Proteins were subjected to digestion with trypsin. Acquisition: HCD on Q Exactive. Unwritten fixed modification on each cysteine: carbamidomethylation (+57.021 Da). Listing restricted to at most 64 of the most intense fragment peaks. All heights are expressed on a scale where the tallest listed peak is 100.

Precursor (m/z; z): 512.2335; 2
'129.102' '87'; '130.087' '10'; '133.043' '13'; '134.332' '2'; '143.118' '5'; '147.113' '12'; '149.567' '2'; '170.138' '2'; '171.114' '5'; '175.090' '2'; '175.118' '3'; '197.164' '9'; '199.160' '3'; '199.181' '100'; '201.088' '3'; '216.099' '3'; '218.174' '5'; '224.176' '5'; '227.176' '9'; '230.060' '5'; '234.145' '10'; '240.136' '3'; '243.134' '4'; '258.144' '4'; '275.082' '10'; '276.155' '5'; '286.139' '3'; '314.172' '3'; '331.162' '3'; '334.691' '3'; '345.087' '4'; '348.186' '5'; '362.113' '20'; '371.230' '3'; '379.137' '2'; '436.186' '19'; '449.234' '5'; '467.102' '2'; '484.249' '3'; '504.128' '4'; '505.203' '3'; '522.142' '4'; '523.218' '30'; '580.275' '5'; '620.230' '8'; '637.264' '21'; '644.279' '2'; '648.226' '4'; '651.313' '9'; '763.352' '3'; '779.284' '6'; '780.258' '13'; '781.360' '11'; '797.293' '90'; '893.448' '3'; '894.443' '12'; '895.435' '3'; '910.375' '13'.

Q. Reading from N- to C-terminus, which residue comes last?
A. That is lysine (K).

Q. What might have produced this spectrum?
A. LICNSCEK
Confidence: 99%
Alternative assignments: none found

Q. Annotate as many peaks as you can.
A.
* 129.102 = y1-18
* 130.087 = y1-17
* 133.043 = imm. C(cam)
* 147.113 = y1
* 199.181 = a2
* 227.176 = b2
* 258.144 = y2-18
* 275.082 = int. CN
* 276.155 = y2
* 362.113 = int. CNS
* 436.186 = y3
* 505.203 = y4-18
* 522.142 = int. CNSC
* 523.218 = y4
* 620.230 = y5-17
* 637.264 = y5
* 779.284 = y6-18
* 780.258 = y6-17
* 797.293 = y6
* 910.375 = y7